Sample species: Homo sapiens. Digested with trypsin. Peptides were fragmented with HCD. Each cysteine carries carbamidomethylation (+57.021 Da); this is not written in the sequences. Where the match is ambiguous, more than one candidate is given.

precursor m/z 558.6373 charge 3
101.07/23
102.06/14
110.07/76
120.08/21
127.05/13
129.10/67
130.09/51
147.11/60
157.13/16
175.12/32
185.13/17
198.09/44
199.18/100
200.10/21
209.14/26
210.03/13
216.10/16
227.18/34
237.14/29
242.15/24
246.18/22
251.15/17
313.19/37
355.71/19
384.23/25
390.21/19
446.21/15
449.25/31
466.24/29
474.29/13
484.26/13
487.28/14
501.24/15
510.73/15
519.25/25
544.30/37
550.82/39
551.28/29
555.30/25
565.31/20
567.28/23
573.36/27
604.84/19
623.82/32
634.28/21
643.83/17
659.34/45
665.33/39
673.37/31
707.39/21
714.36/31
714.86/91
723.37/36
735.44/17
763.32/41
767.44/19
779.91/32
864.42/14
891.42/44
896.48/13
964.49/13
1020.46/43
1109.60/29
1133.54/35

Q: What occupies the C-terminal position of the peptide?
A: Lysine [K].

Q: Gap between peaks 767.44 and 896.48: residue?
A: Delta = 129.04; match: glutamate (E) (residue mass 129.04).

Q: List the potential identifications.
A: [+43.0058]-TALHVAAAEGHVEVVK
Certainty: firm, 99%

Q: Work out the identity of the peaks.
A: 147.11 (y1+); 246.18 (y2+); 474.29 (y4+); 573.36 (y5+); 355.71 (y6++); 767.44 (y7+); 384.23 (y7++); 896.48 (y8+); 484.26 (y9++); 1109.60 (y11+); 555.30 (y11++); 604.84 (y12++); 673.37 (y13++); 449.25 (y13+++); 216.10 (b2+); 466.24 (b4+); 565.31 (b5+); 707.39 (b7+); 964.49 (b10+); 551.28 (b11++); 665.33 (b13++); 129.10 (y1-H2O+); 130.09 (y1-NH3+); 198.09 (b2-H2O+); 242.15 (int VAA); 313.19 (int VAAA); 102.06 (imm(E)); 110.07 (imm(H))